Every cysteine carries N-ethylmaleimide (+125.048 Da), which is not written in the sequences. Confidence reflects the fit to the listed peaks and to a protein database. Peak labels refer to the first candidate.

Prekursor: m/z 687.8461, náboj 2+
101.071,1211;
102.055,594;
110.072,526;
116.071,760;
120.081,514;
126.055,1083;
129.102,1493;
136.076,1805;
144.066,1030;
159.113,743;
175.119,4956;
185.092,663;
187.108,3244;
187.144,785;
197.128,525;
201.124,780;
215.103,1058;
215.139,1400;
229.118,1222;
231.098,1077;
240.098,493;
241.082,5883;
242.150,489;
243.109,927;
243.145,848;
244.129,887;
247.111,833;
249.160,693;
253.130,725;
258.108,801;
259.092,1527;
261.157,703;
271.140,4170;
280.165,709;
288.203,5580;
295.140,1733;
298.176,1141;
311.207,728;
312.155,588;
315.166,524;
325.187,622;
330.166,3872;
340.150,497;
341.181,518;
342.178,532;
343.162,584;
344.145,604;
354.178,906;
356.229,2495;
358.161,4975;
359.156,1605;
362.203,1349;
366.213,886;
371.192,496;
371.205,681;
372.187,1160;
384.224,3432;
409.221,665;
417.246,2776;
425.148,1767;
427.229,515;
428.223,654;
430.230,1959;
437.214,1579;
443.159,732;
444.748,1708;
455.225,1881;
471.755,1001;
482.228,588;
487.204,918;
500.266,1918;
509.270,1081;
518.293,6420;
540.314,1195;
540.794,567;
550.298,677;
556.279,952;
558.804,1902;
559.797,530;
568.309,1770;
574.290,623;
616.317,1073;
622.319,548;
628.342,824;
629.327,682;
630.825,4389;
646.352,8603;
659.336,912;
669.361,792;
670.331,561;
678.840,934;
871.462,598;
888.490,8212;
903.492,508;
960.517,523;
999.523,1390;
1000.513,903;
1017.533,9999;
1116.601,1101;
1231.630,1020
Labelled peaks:
1017.533,y7
646.352,y5
888.490,y6
518.293,y4
241.082,b2-H2O
288.203,y2
358.161,b3
175.119,y1
330.166,a3
187.108,internal-DV-CO
417.246,y3
500.266,y7-H2O^2+
558.804,y8^2+
444.748,y6^2+
359.156,internal-QTE
259.092,b2
999.523,y7-H2O
229.118,internal-VE
101.071,imm. Q
372.187,internal-EK(gg)
1116.601,y8
509.270,y7^2+
231.098,a2
616.317,y9^2+
215.103,internal-DV
144.066,b1
1231.630,y9
678.840,p-H2O^2+
487.204,b4
354.178,internal-EK(gg)-H2O
1000.513,y7-NH3
628.342,y5-H2O
201.124,internal-VE-CO
116.071,a1
629.327,y5-NH3
371.205,internal-K(gg)Q
344.145,internal-DVE
871.462,y6-NH3
102.055,imm. E
315.166,y5-NH3^2+
340.150,b3-H2O
Ranked matches:
  (ac)-TDVEK(gg)QTEIR | 99%
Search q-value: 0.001 | From protein: Large ribosomal subunit protein uL5A (rpl-11.1, Q94300) | Residues: 2-11 | Organism: Caenorhabditis elegans | Measured neutral mass: 1373.678 Da | Residues the ladder does not order: none

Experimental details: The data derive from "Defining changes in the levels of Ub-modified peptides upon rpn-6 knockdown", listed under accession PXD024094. The biological source of the sample is Caenorhabditis elegans. Conditions of this sample: material: whole worms; genotype: wild type; time: day 5 of adulthood; extract: diGly (K-ε-GG) peptide enrichment; treatment: vector RNAi (control). Cleavage enzyme: trypsin. Instrument and fragmentation method: Q Exactive HF, HCD.